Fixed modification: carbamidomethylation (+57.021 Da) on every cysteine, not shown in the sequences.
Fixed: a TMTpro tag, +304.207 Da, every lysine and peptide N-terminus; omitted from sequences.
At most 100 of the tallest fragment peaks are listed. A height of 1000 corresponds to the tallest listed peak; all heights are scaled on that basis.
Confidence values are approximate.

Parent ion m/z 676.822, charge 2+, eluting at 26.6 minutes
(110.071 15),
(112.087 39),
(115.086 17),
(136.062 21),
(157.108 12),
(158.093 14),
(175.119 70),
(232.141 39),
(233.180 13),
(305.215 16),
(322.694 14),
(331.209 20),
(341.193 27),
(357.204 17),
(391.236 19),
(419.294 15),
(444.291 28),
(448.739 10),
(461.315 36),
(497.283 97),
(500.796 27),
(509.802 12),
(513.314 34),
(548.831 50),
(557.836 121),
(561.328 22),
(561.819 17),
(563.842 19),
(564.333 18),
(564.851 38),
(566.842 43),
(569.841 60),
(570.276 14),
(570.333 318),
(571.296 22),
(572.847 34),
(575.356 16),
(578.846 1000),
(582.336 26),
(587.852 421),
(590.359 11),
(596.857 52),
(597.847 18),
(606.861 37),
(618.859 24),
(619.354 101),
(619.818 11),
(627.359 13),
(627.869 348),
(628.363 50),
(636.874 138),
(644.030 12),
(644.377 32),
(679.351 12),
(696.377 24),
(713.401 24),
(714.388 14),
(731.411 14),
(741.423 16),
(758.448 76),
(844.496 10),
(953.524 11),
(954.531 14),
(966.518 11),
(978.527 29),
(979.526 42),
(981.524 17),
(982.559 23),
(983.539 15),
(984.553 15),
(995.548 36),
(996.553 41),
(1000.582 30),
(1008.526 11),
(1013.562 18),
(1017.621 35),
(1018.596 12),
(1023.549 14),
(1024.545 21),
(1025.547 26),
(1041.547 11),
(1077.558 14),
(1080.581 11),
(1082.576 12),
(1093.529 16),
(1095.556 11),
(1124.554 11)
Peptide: RNS(ph)S(ph)IVGR
Reliability: 0.90
PTMs: phosphorylation on S3 and phosphorylation on S4
Calculated monoisotopic mass: 1351.6335 Da
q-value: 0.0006
Protein: Dedicator of cytokinesis protein 7 (DOCK7, Q96N67)
Order not shown by the fragments: none
Explained peaks:
175.119 y(1)
112.087 imm R-NH3
232.141 y(2)
461.315 b(1)
513.314 y(5)-H3PO4
644.377 b(3)-H3PO4
444.291 y(4)
331.209 y(3)
575.356 b(2)
305.215 whole tag
158.093 y(1)-NH3
157.108 y(1)-H2O

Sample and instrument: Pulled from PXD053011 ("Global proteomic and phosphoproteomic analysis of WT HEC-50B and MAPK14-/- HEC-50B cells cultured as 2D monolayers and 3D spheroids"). Sampled organism(s): Homo sapiens. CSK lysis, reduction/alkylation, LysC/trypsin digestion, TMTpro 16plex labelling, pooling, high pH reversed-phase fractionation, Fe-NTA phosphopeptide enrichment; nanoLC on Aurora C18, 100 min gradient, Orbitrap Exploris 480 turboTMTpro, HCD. Sample details: strain: HEC-50B; material: cells; time: 12 days culture; extract: phosphopeptides (Fe-NTA enrichment); mixed conditions: wild type and MAPK14 knockout, 2D monolayer and 3D spheroid; fraction: 4. Digestion: trypsin. MS/MS on Orbitrap Exploris 480, fragmentation by HCD.